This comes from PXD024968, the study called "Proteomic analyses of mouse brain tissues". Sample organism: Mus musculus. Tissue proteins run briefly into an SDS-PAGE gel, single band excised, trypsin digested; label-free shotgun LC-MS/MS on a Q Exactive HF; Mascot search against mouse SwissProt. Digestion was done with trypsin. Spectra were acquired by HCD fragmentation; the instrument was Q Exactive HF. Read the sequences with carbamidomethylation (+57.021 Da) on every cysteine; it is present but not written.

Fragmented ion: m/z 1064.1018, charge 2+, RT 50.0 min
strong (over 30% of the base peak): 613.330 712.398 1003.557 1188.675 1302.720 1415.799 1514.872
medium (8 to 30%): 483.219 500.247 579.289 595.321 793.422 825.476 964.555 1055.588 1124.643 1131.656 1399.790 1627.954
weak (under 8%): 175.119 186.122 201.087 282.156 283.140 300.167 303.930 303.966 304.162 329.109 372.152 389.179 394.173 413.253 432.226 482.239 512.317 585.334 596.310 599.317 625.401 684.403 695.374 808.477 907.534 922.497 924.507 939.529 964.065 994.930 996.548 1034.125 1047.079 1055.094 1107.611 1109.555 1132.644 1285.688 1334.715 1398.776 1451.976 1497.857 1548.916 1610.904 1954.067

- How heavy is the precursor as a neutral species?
  A neutral mass of 2126.189 Da follows from (m/z − 1.00728) × 2.

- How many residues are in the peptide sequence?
  A total of 19 residues.

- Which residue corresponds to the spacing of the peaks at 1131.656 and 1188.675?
  A residue mass of 57.021, that of glycine (G), matches the observed gap of 57.019.

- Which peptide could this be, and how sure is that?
  AENGKLVINGKPITIFQER - 0.99

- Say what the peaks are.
  y1+	175.119
int GK	186.122
b2+	201.087
int NGK	300.167
y2+	304.162
b4+	372.152
int NGKL	413.253
b5-H2O+	482.239
b5-NH3+	483.219
b5+	500.247
y4+	579.289
a6+	585.334
b6-H2O+	595.321
b6-NH3+	596.310
b6+	613.330
a7+	684.403
b7-NH3+	695.374
b7+	712.398
y6+	793.422
b8+	825.476
b9-NH3+	922.497
b9+	939.529
y17++	964.065
b10+	996.548
y8+	1003.557
parent-H2O++	1055.094
parent-NH3++	1055.588
b11-NH3+	1107.611
b11+	1124.643
y9+	1131.656
y10+	1188.675
y11-NH3+	1285.688
y11+	1302.720
y12-NH3+	1398.776
y12-NH3+ iso1	1399.790
y12+	1415.799
y13-NH3+	1497.857
y13+	1514.872
b15+	1548.916
y14+	1627.954

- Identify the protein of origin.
  Glyceraldehyde-3-phosphate dehydrogenase (Gapdh, P16858), residues 60 to 78; it is shared, with other genes numbering 2.

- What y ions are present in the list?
  y1, y2, y4, y6, y8, y9, y10, y11, y12, y13, y14 and y17.

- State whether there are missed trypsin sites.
  Yes; the enzyme missed 1, after K5.